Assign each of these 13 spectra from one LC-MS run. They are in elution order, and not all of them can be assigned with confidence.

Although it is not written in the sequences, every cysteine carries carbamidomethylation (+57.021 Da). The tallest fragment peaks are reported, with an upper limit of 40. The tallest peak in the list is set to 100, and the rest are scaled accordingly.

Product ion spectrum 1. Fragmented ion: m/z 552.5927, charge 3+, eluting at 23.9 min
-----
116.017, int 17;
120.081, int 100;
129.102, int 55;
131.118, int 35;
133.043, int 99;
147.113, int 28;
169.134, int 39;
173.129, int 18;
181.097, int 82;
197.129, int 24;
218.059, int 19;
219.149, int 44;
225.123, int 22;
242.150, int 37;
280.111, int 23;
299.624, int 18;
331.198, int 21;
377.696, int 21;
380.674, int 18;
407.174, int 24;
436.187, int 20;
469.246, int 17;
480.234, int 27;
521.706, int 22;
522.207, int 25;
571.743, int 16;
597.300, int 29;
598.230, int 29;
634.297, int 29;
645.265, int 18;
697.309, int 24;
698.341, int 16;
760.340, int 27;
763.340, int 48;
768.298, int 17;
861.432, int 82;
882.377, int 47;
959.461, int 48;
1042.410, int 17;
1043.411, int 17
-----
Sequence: CQATHVPVEGACQAK (prob. 90%)
Modifications: only the fixed ones
Calculated mass: 1654.7556 Da
Precursor mass error: +0.4 ppm
Bond coverage: 5 of 14
From protein: VSP (GL50803_00137721, A0A644F8I7)
Ion assignments: 147.113 y1 +K, 634.297 y6, 763.340 y7 +E, 959.461 y9 +PV, 480.234 y9²⁺, 299.624 b5²⁺, 697.309 b6 +V, 129.102 y1-H2O, 133.043 a1

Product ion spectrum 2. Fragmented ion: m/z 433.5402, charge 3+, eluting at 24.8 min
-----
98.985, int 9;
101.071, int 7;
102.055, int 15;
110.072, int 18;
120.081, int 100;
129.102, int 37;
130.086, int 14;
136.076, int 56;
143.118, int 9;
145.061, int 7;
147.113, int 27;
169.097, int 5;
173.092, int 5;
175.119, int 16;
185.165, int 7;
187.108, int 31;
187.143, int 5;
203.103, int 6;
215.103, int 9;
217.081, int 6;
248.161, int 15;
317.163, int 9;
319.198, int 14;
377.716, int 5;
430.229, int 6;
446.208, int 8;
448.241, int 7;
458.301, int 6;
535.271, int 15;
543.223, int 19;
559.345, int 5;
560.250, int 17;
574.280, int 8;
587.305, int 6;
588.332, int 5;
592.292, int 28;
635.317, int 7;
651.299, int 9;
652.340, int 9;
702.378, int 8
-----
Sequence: KGMENFGSEATK (prob. 99%)
Modifications: none
Calculated mass: 1297.5973 Da
Precursor mass error: +1.2 ppm
Bond coverage: 9 of 11
From protein: Ankyrin repeat protein 1 (GL50803_009030, A8BXV9)
Ion assignments: 147.113 y1 +K, 248.161 y2 +T, 319.198 y3 +A, 448.241 y4 +E, 535.271 y5 +S, 592.292 y6 +G, 317.163 b3 +KGM, 446.208 b4 +E, 560.250 b5 +N, 129.102 y1-H2O, 130.086 y1-NH3, 430.229 y4-H2O, 574.280 y6-H2O, 169.097 b2-NH3, 543.223 b5-NH3, 145.061 GS internal, 173.092 AT internal, 217.081 SE internal, 102.055 Imm-E, 120.081 Imm-F

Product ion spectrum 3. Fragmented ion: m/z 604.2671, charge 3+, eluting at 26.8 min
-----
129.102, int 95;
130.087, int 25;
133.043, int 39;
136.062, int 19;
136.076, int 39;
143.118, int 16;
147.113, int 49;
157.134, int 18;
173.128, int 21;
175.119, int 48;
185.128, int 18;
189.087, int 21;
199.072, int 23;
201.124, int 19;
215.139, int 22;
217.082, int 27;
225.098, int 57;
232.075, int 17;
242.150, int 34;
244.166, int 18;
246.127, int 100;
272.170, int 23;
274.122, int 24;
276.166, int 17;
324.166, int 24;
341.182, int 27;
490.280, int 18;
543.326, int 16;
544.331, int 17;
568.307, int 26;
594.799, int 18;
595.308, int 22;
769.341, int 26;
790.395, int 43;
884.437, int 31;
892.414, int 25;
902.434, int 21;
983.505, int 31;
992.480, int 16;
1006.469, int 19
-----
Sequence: CIACGTAANGGIDDCKK (prob. 90%)
Modifications: only the fixed ones
Calculated mass: 1809.7808 Da
Precursor mass error: -0.7 ppm
Bond coverage: 4 of 16
From protein: VSP (GL50803_0011521, A8BQM2)
Ion assignments: 147.113 y1 +K, 892.414 y8, 1006.469 y9 +N, 769.341 y15²⁺, 274.122 b2 +CI, 129.102 y1-H2O, 130.087 y1-NH3, 133.043 a1, 246.127 a2

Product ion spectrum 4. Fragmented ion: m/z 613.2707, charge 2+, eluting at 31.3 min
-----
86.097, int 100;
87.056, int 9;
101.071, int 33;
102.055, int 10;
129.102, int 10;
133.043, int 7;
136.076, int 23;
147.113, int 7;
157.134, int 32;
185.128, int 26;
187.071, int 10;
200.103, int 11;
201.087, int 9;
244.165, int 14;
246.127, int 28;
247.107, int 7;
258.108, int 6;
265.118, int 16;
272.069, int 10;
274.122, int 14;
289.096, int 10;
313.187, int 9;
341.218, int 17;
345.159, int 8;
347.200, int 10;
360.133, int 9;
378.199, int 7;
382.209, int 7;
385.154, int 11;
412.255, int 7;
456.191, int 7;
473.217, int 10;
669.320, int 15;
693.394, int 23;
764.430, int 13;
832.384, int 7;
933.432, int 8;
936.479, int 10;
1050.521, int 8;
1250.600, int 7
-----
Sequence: EYTYYQSSGK (prob. 99%)
Modifications: none
Calculated mass: 1224.5299 Da
Precursor mass error: -2.5 ppm
Bond coverage: 5 of 9
From protein: Kinesin-3 (GL50803_00112846, A8B518)
Ion assignments: 147.113 y1 +K, 378.199 y4 +SSG, 669.320 y6 +YQ, 832.384 y7 +Y, 933.432 y8 +T, 129.102 y1-H2O, 102.055 a1, 265.118 a2, 101.071 Imm-Q, 136.076 Imm-Y

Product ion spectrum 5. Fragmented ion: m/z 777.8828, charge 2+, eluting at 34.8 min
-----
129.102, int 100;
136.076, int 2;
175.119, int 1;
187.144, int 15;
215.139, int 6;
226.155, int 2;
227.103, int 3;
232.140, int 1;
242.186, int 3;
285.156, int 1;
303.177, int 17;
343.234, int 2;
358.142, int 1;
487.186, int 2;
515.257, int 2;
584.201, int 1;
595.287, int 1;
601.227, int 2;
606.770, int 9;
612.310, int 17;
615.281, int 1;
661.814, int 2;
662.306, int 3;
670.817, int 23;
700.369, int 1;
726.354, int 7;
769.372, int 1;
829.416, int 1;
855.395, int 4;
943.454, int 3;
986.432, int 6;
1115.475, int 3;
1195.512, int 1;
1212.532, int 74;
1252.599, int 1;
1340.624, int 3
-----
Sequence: TLKPEMENPPDAGR (prob. 99%)
Modifications: none
Calculated mass: 1553.7508 Da
Precursor mass error: +0.2 ppm
Bond coverage: 11 of 13
Ion assignments: 175.119 y1 +R, 232.140 y2 +G, 303.177 y3 +A, 515.257 y5 +PD, 612.310 y6 +P, 726.354 y7 +N, 855.395 y8 +E, 986.432 y9 +M, 1115.475 y10 +E, 1212.532 y11 +P, 606.770 y11²⁺, 1340.624 y12 +K, 670.817 y12²⁺, 215.139 b2 +TL, 343.234 b3 +K, 700.369 b6 +PEM, 829.416 b7 +E, 943.454 b8 +N, 1252.599 b11 +PPD, 595.287 y6-NH3, 1195.512 y11-NH3, 661.814 y12-H2O²⁺, 187.144 a2, 769.372 prec-NH3²⁺, 226.155 KP internal, 227.103 PE internal, 242.186 LK internal, 358.142 PEM internal, 487.186 PEME internal, 601.227 PEMEN internal

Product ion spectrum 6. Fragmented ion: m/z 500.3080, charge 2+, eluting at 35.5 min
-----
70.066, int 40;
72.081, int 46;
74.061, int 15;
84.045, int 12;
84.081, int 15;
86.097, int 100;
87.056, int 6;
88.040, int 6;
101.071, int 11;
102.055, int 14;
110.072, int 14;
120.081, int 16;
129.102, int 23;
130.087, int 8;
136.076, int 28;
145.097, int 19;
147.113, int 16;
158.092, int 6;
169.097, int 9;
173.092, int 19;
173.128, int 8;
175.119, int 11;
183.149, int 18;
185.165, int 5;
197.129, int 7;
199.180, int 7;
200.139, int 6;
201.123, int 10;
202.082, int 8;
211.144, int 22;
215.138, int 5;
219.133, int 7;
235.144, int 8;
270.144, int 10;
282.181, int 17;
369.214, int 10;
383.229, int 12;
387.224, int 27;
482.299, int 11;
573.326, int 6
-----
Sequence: KARINELR (prob. 25%); else something unlisted (prob. 75%)
Ion assignments: 175.119 y1 +R, 200.139 b2 +KA, 158.092 y1-NH3, 84.045 Imm-E-H2O, 84.081 Imm-K-NH3, 86.097 Imm-L/I, 87.056 Imm-N, 102.055 Imm-E

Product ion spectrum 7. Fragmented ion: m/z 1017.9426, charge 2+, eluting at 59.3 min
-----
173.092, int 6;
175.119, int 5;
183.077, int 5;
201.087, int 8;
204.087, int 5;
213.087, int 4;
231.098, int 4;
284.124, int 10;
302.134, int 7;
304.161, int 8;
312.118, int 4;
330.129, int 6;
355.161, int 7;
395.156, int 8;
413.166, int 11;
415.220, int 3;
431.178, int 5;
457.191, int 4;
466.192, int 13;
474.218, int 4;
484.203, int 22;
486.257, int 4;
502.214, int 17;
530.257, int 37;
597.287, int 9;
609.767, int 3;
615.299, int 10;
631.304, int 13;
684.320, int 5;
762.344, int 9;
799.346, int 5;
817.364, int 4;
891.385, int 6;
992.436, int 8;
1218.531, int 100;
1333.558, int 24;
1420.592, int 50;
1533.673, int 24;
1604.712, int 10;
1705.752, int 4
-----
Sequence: EAETALSDPETEMTPEER (prob. 99%)
Modifications: none
Calculated mass: 2033.8735 Da
Precursor mass error: -1.4 ppm
Bond coverage: 14 of 17
From protein: Ankyrin repeat protein 1 (GL50803_0041212, A0A644EYT1)
Ion assignments: 175.119 y1 +R, 304.161 y2 +E, 530.257 y4 +PE, 631.304 y5 +T, 762.344 y6 +M, 891.385 y7 +E, 992.436 y8 +T, 1218.531 y10 +PE, 609.767 y10²⁺, 1333.558 y11 +D, 1420.592 y12 +S, 1533.673 y13 +L, 1604.712 y14 +A, 1705.752 y15 +T, 201.087 b2 +EA, 330.129 b3 +E, 431.178 b4 +T, 502.214 b5 +A, 615.299 b6 +L, 817.364 b8 +SD, 183.077 b2-H2O, 312.118 b3-H2O, 413.166 b4-H2O, 484.203 b5-H2O, 597.287 b6-H2O, 684.320 b7-H2O, 799.346 b8-H2O, 173.092 a2, 302.134 a3, 474.218 a5, 213.087 DP internal, 231.098 ET internal, 415.220 ETAL internal, 457.191 PETE internal

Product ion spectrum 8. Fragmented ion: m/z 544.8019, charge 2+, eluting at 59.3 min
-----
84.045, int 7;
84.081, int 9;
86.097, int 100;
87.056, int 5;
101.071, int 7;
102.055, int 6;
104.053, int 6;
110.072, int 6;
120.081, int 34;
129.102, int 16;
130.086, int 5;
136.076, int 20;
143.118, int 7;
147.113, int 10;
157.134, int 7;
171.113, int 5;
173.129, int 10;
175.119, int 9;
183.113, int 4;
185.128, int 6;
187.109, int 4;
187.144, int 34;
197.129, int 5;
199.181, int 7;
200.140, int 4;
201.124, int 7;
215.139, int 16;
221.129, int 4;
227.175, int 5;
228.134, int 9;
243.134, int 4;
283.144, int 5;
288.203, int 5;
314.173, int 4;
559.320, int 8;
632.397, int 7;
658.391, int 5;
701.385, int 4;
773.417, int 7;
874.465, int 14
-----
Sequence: TLTDVAAEIR (prob. 99%)
Modifications: none
Calculated mass: 1087.5873 Da
Precursor mass error: +1.8 ppm
Bond coverage: 6 of 9
From protein: Uncharacterized protein (GL50803_0015834, A8BRK1)
Ion assignments: 175.119 y1 +R, 288.203 y2 +I, 559.320 y5 +AAE, 658.391 y6 +V, 773.417 y7 +D, 874.465 y8 +T, 215.139 b2 +TL, 197.129 b2-H2O, 187.144 a2, 143.118 VA-CO internal, 171.113 VA internal, 243.134 EI internal, 314.173 AEI internal, 84.045 Imm-E-H2O, 86.097 Imm-L/I, 102.055 Imm-E

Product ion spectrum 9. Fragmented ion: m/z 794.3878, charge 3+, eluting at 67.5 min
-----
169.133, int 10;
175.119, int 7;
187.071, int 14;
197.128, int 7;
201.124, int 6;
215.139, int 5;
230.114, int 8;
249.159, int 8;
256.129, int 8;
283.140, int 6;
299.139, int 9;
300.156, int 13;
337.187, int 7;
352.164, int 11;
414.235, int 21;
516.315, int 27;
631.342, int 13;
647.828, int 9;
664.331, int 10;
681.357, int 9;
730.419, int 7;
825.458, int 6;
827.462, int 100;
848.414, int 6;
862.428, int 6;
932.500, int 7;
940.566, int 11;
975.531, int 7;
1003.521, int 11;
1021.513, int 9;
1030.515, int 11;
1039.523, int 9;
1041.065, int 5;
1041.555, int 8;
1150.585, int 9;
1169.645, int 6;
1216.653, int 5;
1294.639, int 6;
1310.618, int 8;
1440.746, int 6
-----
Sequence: no peptide assigned

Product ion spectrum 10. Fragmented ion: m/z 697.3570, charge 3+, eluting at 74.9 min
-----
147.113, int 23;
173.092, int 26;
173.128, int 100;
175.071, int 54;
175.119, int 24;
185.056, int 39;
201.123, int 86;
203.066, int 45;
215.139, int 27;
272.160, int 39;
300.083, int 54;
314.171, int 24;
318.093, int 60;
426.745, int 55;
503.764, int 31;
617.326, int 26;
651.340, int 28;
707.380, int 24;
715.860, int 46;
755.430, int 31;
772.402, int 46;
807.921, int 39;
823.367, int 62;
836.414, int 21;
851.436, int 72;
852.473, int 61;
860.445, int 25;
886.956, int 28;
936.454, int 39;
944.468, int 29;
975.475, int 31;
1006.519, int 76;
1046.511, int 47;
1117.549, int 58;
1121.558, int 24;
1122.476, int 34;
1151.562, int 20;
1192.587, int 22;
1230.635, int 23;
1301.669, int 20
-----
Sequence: none found

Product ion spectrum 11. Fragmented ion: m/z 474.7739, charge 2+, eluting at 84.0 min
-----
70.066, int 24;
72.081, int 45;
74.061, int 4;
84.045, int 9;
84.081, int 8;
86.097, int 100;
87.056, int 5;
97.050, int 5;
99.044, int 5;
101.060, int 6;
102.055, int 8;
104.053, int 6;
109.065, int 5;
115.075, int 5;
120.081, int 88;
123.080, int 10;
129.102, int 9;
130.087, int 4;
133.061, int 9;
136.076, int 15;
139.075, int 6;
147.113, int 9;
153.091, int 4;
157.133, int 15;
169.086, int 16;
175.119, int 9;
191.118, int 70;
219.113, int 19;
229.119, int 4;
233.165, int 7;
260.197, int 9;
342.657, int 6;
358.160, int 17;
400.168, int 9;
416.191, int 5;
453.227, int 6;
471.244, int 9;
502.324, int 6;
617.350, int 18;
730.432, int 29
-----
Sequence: AFIDELLK (prob. 99%)
Modifications: none
Calculated mass: 947.5328 Da
Precursor mass error: +0.5 ppm
Bond coverage: 5 of 7
From protein: Uncharacterized protein (GL50803_0016222, A8B4F4)
Ion assignments: 147.113 y1 +K, 260.197 y2 +L, 502.324 y4 +EL, 617.350 y5 +D, 730.432 y6 +I, 219.113 b2 +AF, 129.102 y1-H2O, 130.087 y1-NH3, 191.118 a2, 229.119 ID internal, 358.160 IDE internal, 471.244 IDEL internal, 84.045 Imm-E-H2O, 84.081 Imm-K-NH3, 86.097 Imm-L/I, 102.055 Imm-E, 120.081 Imm-F

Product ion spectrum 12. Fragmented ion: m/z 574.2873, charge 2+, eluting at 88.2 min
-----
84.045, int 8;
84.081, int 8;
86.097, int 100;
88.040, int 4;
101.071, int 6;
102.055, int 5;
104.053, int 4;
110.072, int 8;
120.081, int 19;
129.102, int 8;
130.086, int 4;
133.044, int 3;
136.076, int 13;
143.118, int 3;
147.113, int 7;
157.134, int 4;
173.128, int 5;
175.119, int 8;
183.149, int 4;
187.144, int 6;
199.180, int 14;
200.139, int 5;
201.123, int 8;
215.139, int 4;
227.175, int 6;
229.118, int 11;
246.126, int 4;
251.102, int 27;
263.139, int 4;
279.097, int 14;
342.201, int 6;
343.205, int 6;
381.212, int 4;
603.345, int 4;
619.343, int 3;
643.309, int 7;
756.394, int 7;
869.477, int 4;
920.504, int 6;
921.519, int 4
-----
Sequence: DYLIFDAYK (prob. 99%)
Modifications: none
Calculated mass: 1146.5597 Da
Precursor mass error: +0.3 ppm
Bond coverage: 5 of 8
From protein: Serine/threonine-protein phosphatase (GL50803_0015214, A8B747)
Ion assignments: 147.113 y1 +K, 381.212 y3 +AY, 643.309 y5 +FD, 756.394 y6 +I, 869.477 y7 +L, 279.097 b2 +DY, 129.102 y1-H2O, 130.086 y1-NH3, 88.040 a1, 251.102 a2, 199.180 LI-CO internal, 227.175 LI internal, 84.081 Imm-K-NH3, 86.097 Imm-L/I, 120.081 Imm-F, 136.076 Imm-Y

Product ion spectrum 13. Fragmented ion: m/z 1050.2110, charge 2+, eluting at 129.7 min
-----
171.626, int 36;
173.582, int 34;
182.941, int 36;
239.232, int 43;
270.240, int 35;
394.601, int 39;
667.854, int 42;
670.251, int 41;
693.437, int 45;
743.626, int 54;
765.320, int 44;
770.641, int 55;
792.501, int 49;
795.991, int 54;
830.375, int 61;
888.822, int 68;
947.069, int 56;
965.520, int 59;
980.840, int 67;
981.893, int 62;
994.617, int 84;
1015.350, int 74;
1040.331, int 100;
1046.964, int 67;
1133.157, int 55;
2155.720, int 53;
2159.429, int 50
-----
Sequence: none found

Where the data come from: Sample: Giardia lamblia ATCC 50803. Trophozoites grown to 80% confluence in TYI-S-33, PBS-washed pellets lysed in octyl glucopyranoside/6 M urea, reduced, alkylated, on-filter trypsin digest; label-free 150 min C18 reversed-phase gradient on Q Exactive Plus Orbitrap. Sample conditions: material: trophozoite cells; medium: TYI-S-33; strain: WB-C6; genotype: parental, metronidazole sensitive. Protease for the digest: trypsin. Instrument used: Q Exactive Plus. Fragmentation used: HCD.